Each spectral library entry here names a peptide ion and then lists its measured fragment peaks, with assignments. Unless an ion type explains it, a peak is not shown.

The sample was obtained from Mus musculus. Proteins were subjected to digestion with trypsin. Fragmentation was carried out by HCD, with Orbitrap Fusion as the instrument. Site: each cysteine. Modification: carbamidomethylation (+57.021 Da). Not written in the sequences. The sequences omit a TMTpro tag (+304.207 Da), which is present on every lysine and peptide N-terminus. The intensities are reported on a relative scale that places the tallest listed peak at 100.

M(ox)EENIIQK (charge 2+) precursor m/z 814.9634
579.3829   100.00% = y(2), 451.3233   91.60% = y(1), 692.4671   60.11% = y(3), 357.1790   50.93% = internal-ENI, 562.3564   42.85% = y(2)-NH3, 581.2964   39.21% = b(2), 1048.6360   26.95% = y(6), 339.1687   20.67% = internal-ENI-H2O, 561.3710   15.27% = y(2)-H2O, 470.2635   12.67% = internal-ENII
563.2869   11.16% = b(2)-H2O, 305.2161   10.22% = tag ion, 101.0715   8.20% = Q immonium, 102.0555   5.51% = E immonium
Match probability: 98%

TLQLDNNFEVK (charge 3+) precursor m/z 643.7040
451.3217   100.00% = y(1), 647.4070   67.29% = b(3), 550.3906   52.49% = y(2), 519.3484   34.13% = b(2), 120.0810   33.57% = F immonium, 679.4332   29.37% = y(3), 875.5190   25.10% = b(5), 406.2639   21.84% = b(1), 760.4913   20.53% = b(4), 305.2155   13.72% = tag ion
826.5010   9.78% = y(4), 989.5591   9.45% = b(6), 661.4223   9.14% = y(3)-H2O, 1103.6046   8.98% = b(7), 229.1186   6.63% = internal-LD, 619.4122   5.81% = a(3), 229.0936   5.69% = internal-NN
Match probability: 99%